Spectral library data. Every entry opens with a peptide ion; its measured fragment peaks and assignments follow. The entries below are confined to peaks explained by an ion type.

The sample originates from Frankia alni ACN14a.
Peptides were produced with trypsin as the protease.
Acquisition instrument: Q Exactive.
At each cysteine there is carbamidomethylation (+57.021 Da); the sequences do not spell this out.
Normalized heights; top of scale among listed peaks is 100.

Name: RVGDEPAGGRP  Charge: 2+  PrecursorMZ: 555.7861
<978.471, 5> "b10-NH3"
<954.465, 17> "y10"
<855.397, 10> "y9"
<839.400, 9> "b9"
<782.381, 5> "b8"
<725.357, 15> "b7"
<697.359, 3> "a7"
<683.348, 57> "y7"
<665.338, 13> "y7-H2O"
<547.274, 100> "precursor-NH3^2"
<546.783, 12> "precursor-H2O^2"
<498.256, 53> "b10^2"
<489.742, 6> "b10-NH3^2"
<457.250, 4> "y5"
<428.226, 92> "b4"
<411.200, 14> "b4-NH3"
<327.663, 4> "b6^2"
<116.071, 32> "y1"
<112.088, 22> "immonium R-NH3"
Estimated confidence: 99%

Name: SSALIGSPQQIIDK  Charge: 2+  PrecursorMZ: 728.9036
<1098.617, 38> "y10"
<985.531, 100> "y9"
<967.524, 10> "y9-H2O"
<928.508, 19> "y8"
<841.478, 38> "y7"
<695.372, 7> "b8-H2O"
<616.372, 7> "y5"
<488.310, 10> "y4"
<472.274, 5> "b5"
<444.283, 6> "a5"
<375.224, 11> "y3"
<359.193, 56> "b4"
<354.178, 13> "int. PQQ"
<341.183, 12> "b4-H2O"
<331.197, 25> "a4"
<272.162, 5> "int. SAL"
<262.139, 14> "y2"
<246.109, 78> "b3"
<228.098, 69> "b3-H2O"
<227.175, 5> "int. LI"
<226.119, 9> "int. PQ"
<199.180, 9> "int. LI-CO"
<185.129, 8> "int. AL"
<175.071, 5> "b2"
<171.113, 9> "int. IG"
<157.133, 7> "int. AL-CO"
<157.061, 12> "b2-H2O"
<147.113, 7> "y1"
<143.118, 10> "int. IG-CO"
<129.102, 12> "y1-H2O"
<101.071, 7> "immonium Q"
Estimated confidence: 99%

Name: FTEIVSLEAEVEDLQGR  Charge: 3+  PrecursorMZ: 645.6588
<1145.543, 8> "y10"
<1101.544, 17> "b10-H2O"
<1016.501, 26> "y9"
<990.517, 5> "b9"
<945.466, 25> "y8"
<927.458, 9> "y8-H2O"
<919.481, 7> "b8"
<816.421, 57> "y7"
<772.421, 7> "b7-H2O"
<717.353, 100> "y6"
<700.333, 5> "y6-NH3"
<699.341, 12> "y6-H2O"
<677.356, 7> "b6"
<659.343, 10> "b6-H2O"
<588.310, 61> "y5"
<491.248, 14> "b4"
<473.285, 47> "y4"
<463.254, 5> "a4"
<378.167, 15> "b3"
<360.199, 23> "y3"
<360.154, 14> "b3-H2O"
<344.184, 8> "int. TEI"
<343.170, 8> "y3-NH3"
<330.168, 9> "int. SLE"
<249.124, 11> "b2"
<245.078, 6> "int. ED"
<243.133, 10> "int. EI"
<232.141, 28> "y2"
<229.118, 12> "int. EV"
<221.129, 15> "a2"
<215.139, 6> "int. EI-CO"
<201.123, 25> "int. SL"
<201.088, 21> "int. EA"
<183.113, 7> "int. SL-H2O"
<175.119, 16> "y1"
<173.129, 9> "int. SL-CO"
<173.093, 7> "int. EA-CO"
Estimated confidence: 99%

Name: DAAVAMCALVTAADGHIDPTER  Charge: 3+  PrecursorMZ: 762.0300
<1494.756, 8> "y14"
<1381.670, 21> "y13"
<1282.605, 49> "y12"
<1181.559, 22> "y11"
<1110.520, 24> "y10"
<1039.479, 15> "y9"
<964.449, 8> "y18^2"
<924.455, 26> "y8"
<863.415, 11> "y16^2"
<783.398, 7> "y15^2"
<747.880, 8> "y14^2"
<730.372, 10> "y6"
<691.341, 11> "y13^2"
<641.806, 12> "y12^2"
<617.288, 13> "y5"
<502.263, 88> "y4"
<476.200, 6> "int. MCAL"
<434.152, 9> "int. AMCA"
<428.213, 11> "b5"
<363.115, 20> "int. AMC"
<357.177, 19> "b4"
<345.159, 19> "int. CAL"
<329.183, 8> "a4"
<258.109, 100> "b3"
<242.150, 7> "int. AAV"
<232.075, 9> "int. CA"
<229.119, 8> "int. ID"
<213.087, 14> "int. DP"
<201.124, 16> "int. VT"
<187.072, 72> "b2"
<185.129, 10> "int. AL"
<175.119, 24> "y1"
<173.129, 15> "int. VT-CO"
<171.113, 10> "int. AV"
<159.077, 23> "a2"
Estimated confidence: 99%

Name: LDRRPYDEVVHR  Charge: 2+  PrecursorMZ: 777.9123
<1380.718, 3> "b11"
<1362.705, 3> "b11-H2O"
<1170.599, 1> "y9"
<1152.586, 1> "y9-H2O"
<1014.502, 7> "y8"
<916.471, 6> "b7"
<900.422, 1> "y7-NH3"
<898.451, 6> "b7-H2O"
<768.905, 100> "precursor-H2O^2"
<690.854, 8> "b11^2"
<681.847, 1> "b11-H2O^2"
<663.855, 50> "y10^2"
<655.345, 11> "y10-NH3^2"
<654.852, 6> "y10-H2O^2"
<639.358, 17> "y5"
<621.349, 3> "b5-NH3"
<586.306, 3> "y9^2 13C"
<585.809, 3> "y9^2"
<541.318, 1> "b4"
<510.315, 3> "y4"
<367.209, 1> "b3-H2O"
<175.119, 19> "y1"
<110.071, 1> "immonium H"
Estimated confidence: 99%

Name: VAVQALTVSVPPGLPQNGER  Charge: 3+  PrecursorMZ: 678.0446
<1064.549, 47> "y10"
<1047.527, 4> "y10-NH3"
<967.497, 47> "y9"
<870.440, 13> "y8"
<851.493, 7> "b9-H2O"
<808.944, 8> "y16-H2O^2"
<764.474, 5> "b8-H2O"
<700.338, 47> "y6"
<683.410, 5> "b7"
<665.398, 13> "b7-H2O"
<603.281, 3> "y5"
<582.362, 10> "b6"
<532.778, 100> "y10^2"
<484.250, 23> "y9^2"
<469.278, 7> "b5"
<396.225, 4> "int. GLPQ"
<370.207, 7> "int. AVQA"
<365.220, 9> "int. PPGL"
<350.673, 8> "y6^2"
<339.203, 5> "int. LPQ"
<314.209, 6> "int. LTV"
<299.172, 7> "int. AVQ"
<268.166, 9> "int. PGL"
<252.135, 6> "int. PPG"
<228.135, 4> "int. VQ"
<215.139, 6> "int. LT"
<201.124, 27> "int. TV"
<197.128, 6> "int. VP"
<175.119, 13> "y1"
<173.129, 25> "int. TV-CO"
<171.113, 7> "b2"
<155.081, 8> "int. PG"
<143.118, 4> "a2"
Estimated confidence: 99%